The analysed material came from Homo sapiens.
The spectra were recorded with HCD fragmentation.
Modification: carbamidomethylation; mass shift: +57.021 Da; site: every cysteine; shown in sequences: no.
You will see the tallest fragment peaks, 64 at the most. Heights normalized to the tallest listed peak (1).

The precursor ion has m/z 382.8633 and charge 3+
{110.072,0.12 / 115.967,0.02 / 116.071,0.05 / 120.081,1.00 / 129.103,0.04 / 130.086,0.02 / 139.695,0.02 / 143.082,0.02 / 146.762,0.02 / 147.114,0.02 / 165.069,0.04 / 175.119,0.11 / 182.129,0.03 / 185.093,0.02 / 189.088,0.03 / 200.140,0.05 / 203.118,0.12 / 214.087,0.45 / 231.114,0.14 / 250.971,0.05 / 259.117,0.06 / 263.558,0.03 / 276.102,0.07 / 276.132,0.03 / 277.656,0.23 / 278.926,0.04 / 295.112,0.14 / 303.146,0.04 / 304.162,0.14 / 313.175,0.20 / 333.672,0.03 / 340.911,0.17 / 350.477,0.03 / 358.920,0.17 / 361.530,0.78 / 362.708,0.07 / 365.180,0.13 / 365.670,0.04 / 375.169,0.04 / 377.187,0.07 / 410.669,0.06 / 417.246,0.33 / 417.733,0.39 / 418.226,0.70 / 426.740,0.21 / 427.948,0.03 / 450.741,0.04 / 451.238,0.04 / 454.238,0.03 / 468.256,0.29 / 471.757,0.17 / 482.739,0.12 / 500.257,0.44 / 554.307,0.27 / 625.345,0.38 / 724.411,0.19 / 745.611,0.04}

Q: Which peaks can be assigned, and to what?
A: 120.08 = immonium F | 361.53 = p-CH4SO+++ | 418.23 = y7-NH3++ | 500.26 = y8++ | 417.73 = y7-H2O++ | 625.35 = y5+ | 417.25 = y3+ | 468.26 = y8-CH4SO++ | 554.31 = y4+ | 277.66 = y4++ | 426.74 = y7++ | 313.18 = y5++ | 724.41 = y6+ | 231.11 = b2-CH4SO+ | 304.16 = y2+ | 295.11 = b2+ | 110.07 = immonium H | 175.12 = y1+ | 377.19 = p-NH3+++ | 276.10 = int(M(ox)Q) | 362.71 = y6++ | 375.17 = int(M(ox)QV) | 365.67 = b6++

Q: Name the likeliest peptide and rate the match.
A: FM(ox)QVAHLER, probability 99%

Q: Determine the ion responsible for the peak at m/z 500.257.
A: Ion y8++ is the peak at m/z 500.257: the last 8 residues (MQVAHLER), charge 2+.

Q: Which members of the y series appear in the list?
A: y1, y2, y3, y4, y5, y6, y7 and y8.